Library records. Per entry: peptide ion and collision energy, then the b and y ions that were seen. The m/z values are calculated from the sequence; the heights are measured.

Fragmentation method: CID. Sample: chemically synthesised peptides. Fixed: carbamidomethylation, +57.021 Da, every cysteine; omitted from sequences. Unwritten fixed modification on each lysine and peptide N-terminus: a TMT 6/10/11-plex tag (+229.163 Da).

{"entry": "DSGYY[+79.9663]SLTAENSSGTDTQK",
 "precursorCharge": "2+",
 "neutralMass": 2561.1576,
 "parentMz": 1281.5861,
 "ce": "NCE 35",
 "mz_array": [376.276, 432.229, 489.251, 504.334, 605.382, 652.314, 720.409, 821.457, 834.418, 878.478, 895.344, 955.933, 965.510, 982.376, 1037.464, 1052.542, 1065.975, 1095.460, 1109.491, 1166.585, 1196.507, 1267.545, 1295.628, 1366.665, 1396.587, 1467.712, 1510.630, 1580.797, 1597.662, 1667.828, 1741.716, 1842.763, 1910.858, 1957.790],
 "intensity_array": [14, 6, 9, 10, 100, 16, 13, 9, 1, 35, 19, 1, 30, 8, 1, 35, 2, 32, 3, 48, 13, 8, 27, 40, 36, 41, 22, 17, 6, 18, 3, 3, 5, 27],
 "assignment": ["y1+", "b2+", "b3+", "y2+", "y3+", "b4+", "y4+", "y5+", "y14++", "y6+", "b5+", "y15++", "y7+", "b6+", "y16++", "y8+", "y17++", "b7+", "y18++", "y9+", "b8+", "b9+", "y10+", "y11+", "b10+", "y12+", "b11+", "y13+", "b12+", "y14+", "b14+", "b15+", "y15+", "b16+"]}

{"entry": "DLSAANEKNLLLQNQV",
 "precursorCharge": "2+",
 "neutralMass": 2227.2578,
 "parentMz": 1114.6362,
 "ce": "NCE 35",
 "mz_array": [345.197, 360.188, 458.281, 488.246, 545.313, 601.330, 616.350, 644.369, 687.387, 701.391, 714.414, 757.933, 801.430, 806.965, 814.475, 827.499, 871.017, 930.473, 935.046, 941.541, 942.541, 992.067, 1056.097, 1287.731, 1298.799, 1401.774, 1427.842, 1514.858, 1541.885, 1612.922, 1627.942, 1683.959, 1741.026, 1770.991, 1869.085, 1884.075, 1983.128],
 "intensity_array": [12, 1, 8, 2, 11, 4, 12, 6, 15, 14, 2, 28, 17, 4, 41, 1, 32, 19, 41, 2, 2, 89, 100, 13, 13, 11, 5, 18, 7, 5, 22, 3, 14, 3, 5, 5, 2],
 "assignment": ["b1+", "y3+", "b2+", "y4+", "b3+", "y5+", "b4+", "b8++", "b5+", "b9++", "y6+", "b10++", "b6+", "y12++", "b11++", "y7+", "b12++", "b7+", "b13++", "y8+", "y15++", "b14++", "b15++", "b8+", "y9+", "b9+", "y10+", "b10+", "y11+", "y12+", "b11+", "y13+", "b12+", "y14+", "b13+", "y15+", "b14+"]}

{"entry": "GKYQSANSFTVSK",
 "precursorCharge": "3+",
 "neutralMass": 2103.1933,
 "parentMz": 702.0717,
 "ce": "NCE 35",
 "mz_array": [287.192, 322.728, 376.276, 404.260, 463.308, 468.289, 506.287, 511.805, 541.806, 547.324, 562.376, 585.322, 604.345, 644.450, 647.861, 649.351, 663.424, 721.396, 730.883, 771.919, 807.513, 810.492, 821.454, 864.970, 897.524, 909.512, 935.571, 1011.567, 1022.604, 1082.604, 1093.641, 1169.636, 1207.684, 1297.695, 1441.784, 1460.758, 1641.900],
 "intensity_array": [2, 3, 34, 5, 83, 19, 2, 29, 3, 29, 47, 3, 100, 11, 58, 9, 80, 52, 4, 82, 12, 32, 44, 32, 28, 6, 7, 19, 3, 7, 5, 4, 4, 2, 2, 1, 1],
 "assignment": ["b1+", "b2++", "y1+", "b3++", "y2+", "b4++", "y7++", "b5++", "y8++", "b6++", "y3+", "y9++", "b7++", "b2+", "b8++", "y10++", "y4+", "b9++", "y11++", "b10++", "b3+", "y5+", "b11++", "b12++", "y6+", "y12++", "b4+", "y7+", "b5+", "y8+", "b6+", "y9+", "b7+", "y10+", "b9+", "y11+", "b11+"]}

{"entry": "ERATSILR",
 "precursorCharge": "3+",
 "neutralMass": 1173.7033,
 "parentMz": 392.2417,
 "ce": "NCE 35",
 "mz_array": [175.119, 201.147, 244.663, 258.161, 288.203, 293.679, 295.187, 330.706, 344.203, 359.213, 387.719, 401.287, 408.756, 444.261, 488.319, 500.803, 515.314, 586.351, 589.367, 660.404, 774.431, 887.515],
 "intensity_array": [34, 3, 7, 33, 20, 7, 2, 5, 4, 15, 3, 17, 22, 76, 37, 100, 2, 2, 13, 9, 2, 6],
 "assignment": ["y1+", "y3++", "y4++", "b2++", "y2+", "b3++", "y5++", "y6++", "b4++", "b1+", "b5++", "y3+", "y7++", "b6++", "y4+", "b7++", "b2+", "b3+", "y5+", "y6+", "b5+", "b6+"]}

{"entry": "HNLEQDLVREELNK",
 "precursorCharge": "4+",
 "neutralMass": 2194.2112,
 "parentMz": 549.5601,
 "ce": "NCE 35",
 "mz_array": [241.140, 245.663, 297.682, 302.205, 339.868, 362.203, 367.229, 376.276, 426.232, 445.584, 481.272, 483.746, 490.319, 491.614, 509.298, 531.612, 534.628, 540.288, 558.832, 569.307, 572.323, 589.822, 594.356, 603.403, 607.322, 615.374, 672.888, 723.399, 732.445, 736.917, 796.915, 801.438, 853.457, 857.980],
 "intensity_array": [12, 1, 25, 2, 1, 33, 11, 9, 19, 1, 17, 23, 19, 15, 8, 13, 8, 2, 18, 6, 1, 1, 13, 5, 7, 30, 67, 14, 2, 100, 17, 41, 8, 2],
 "assignment": ["b2++", "y2++", "b3++", "y3++", "y6+++", "b4++", "b1+", "y1+", "b5++", "b9+++", "b2+", "b6++", "y2+", "y10+++", "y6++", "b11+++", "y11+++", "b7++", "y7++", "b12+++", "y12+++", "b8++", "b3+", "y3+", "b13+++", "y8++", "y9++", "b4+", "y4+", "y10++", "b11++", "y11++", "b12++", "y12++"]}

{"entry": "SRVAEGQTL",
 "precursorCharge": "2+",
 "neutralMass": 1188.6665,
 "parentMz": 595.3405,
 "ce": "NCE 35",
 "mz_array": [233.150, 317.202, 322.208, 361.208, 386.729, 415.240, 418.230, 473.303, 479.269, 529.793, 547.272, 572.372, 618.309, 643.409, 717.378, 772.451, 829.473, 873.479, 957.531, 1058.579],
 "intensity_array": [11, 3, 8, 1, 74, 10, 2, 7, 67, 100, 6, 9, 1, 7, 2, 14, 8, 5, 22, 3],
 "assignment": ["y2+", "b1+", "b4++", "y3+", "b5++", "b6++", "y4+", "b2+", "b7++", "b8++", "y5+", "b3+", "y6+", "b4+", "y7+", "b5+", "b6+", "y8+", "b7+", "b8+"]}

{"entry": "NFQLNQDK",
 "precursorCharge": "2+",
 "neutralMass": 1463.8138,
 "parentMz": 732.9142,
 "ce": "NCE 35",
 "mz_array": [344.213, 376.276, 491.303, 619.340, 846.488, 974.547, 1089.553, 1121.615],
 "intensity_array": [19, 89, 29, 56, 41, 26, 100, 21],
 "assignment": ["b1+", "y1+", "y2+", "b3+", "y5+", "y6+", "b7+", "y7+"]}

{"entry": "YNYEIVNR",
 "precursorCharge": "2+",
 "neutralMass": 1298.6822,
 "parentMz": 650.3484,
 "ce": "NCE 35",
 "mz_array": [289.162, 388.230, 393.234, 501.314, 507.276, 630.357, 670.340, 793.420, 799.382, 907.463, 912.466, 1011.535, 1125.578],
 "intensity_array": [3, 6, 17, 57, 20, 9, 15, 16, 100, 35, 59, 42, 35],
 "assignment": ["y2+", "y3+", "b1+", "y4+", "b2+", "y5+", "b3+", "y6+", "b4+", "y7+", "b5+", "b6+", "b7+"]}

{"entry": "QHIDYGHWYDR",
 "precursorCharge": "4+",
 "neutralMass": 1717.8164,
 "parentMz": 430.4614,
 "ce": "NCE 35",
 "mz_array": [175.119, 248.147, 290.146, 304.690, 320.148, 358.229, 360.852, 362.203, 388.677, 408.853, 417.188, 422.879, 443.735, 453.209, 454.539, 472.245, 477.233, 495.288, 498.720, 515.576, 540.775, 556.233, 608.372, 612.775, 633.815, 639.289, 723.399, 776.347, 833.369, 886.462, 943.484],
 "intensity_array": [9, 17, 9, 12, 10, 13, 28, 22, 10, 16, 8, 7, 4, 37, 12, 31, 2, 54, 24, 22, 54, 100, 1, 36, 1, 35, 4, 1, 3, 2, 8],
 "assignment": ["y1+", "b2++", "y2+", "b3++", "y4++", "b1+", "b7+++", "b4++", "y5++", "y9+++", "y6++", "b8+++", "b5++", "y3+", "y10+++", "b6++", "b9+++", "b2+", "y7++", "b10+++", "b7++", "y8++", "b3+", "y9++", "b8++", "y4+", "b4+", "y5+", "y6+", "b5+", "b6+"]}

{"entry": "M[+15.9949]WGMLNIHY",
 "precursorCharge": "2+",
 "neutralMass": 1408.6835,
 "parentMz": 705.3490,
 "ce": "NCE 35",
 "mz_array": [319.140, 377.206, 432.224, 546.267, 614.812, 659.351, 751.347, 864.431, 978.474, 1033.492, 1091.558],
 "intensity_array": [34, 3, 9, 26, 69, 3, 14, 11, 34, 3, 100],
 "assignment": ["y2+", "b1+", "y3+", "y4+", "b8++", "y5+", "b4+", "b5+", "b6+", "y8+", "b7+"]}

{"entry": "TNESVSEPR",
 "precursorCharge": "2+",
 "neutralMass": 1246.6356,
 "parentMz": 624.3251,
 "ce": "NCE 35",
 "mz_array": [175.119, 272.172, 331.218, 401.214, 445.261, 488.246, 574.303, 587.315, 661.335, 674.347, 760.404, 803.389, 847.436, 917.432, 976.478, 1073.531],
 "intensity_array": [1, 70, 5, 1, 5, 3, 21, 3, 10, 22, 17, 5, 16, 9, 100, 6],
 "assignment": ["y1+", "y2+", "b1+", "y3+", "b2+", "y4+", "b3+", "y5+", "b4+", "y6+", "b5+", "y7+", "b6+", "y8+", "b7+", "b8+"]}